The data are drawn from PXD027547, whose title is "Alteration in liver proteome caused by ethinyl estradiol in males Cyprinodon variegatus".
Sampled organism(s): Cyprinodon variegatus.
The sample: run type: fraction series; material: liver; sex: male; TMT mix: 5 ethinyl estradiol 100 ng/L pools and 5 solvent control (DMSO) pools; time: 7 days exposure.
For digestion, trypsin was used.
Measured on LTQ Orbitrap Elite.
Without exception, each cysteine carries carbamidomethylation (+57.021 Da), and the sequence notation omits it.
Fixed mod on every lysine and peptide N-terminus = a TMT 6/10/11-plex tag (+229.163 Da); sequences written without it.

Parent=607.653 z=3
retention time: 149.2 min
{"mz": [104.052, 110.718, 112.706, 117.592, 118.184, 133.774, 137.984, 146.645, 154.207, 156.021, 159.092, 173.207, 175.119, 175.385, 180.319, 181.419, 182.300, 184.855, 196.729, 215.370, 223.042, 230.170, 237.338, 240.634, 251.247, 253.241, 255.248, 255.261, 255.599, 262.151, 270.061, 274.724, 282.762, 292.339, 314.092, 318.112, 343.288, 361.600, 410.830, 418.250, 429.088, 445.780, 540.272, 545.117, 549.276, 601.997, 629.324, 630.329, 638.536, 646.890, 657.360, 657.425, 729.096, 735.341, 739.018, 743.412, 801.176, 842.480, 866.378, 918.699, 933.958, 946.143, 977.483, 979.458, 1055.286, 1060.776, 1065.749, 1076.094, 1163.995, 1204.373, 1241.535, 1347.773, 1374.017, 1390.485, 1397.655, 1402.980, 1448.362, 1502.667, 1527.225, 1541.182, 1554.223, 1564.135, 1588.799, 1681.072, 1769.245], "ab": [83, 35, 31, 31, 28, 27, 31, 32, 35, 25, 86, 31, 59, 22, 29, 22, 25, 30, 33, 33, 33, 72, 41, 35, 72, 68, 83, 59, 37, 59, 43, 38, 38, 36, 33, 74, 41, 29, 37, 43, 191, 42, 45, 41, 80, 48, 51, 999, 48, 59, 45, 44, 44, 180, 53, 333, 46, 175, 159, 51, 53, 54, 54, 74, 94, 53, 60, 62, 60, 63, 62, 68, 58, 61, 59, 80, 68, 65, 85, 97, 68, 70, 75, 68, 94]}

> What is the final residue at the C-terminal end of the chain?
Arginine [R].

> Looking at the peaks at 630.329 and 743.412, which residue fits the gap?
The difference is 113.083, which corresponds to leucine or isoleucine (L/I), residue mass 113.084.

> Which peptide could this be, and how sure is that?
{"TSPDLVLMGEWTSR": "99%"}

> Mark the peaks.
ion	m/z
y1	175.12
y2	262.15
y4	549.28
y6	735.34
y7	866.38
y8	979.46
b2	418.25
b4	630.33
b5	743.41
b6	842.48
int. MGE	318.11
imm(M)	104.05
imm(W)	159.09
cleaved tag	230.17

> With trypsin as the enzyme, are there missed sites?
None present.

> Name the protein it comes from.
AP-2 complex subunit alpha (A0A3Q2DQA5), residues 178 to 191 (other genes whose proteins hold it: 1).

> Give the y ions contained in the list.
y1, y2, y4, y6, y7 and y8.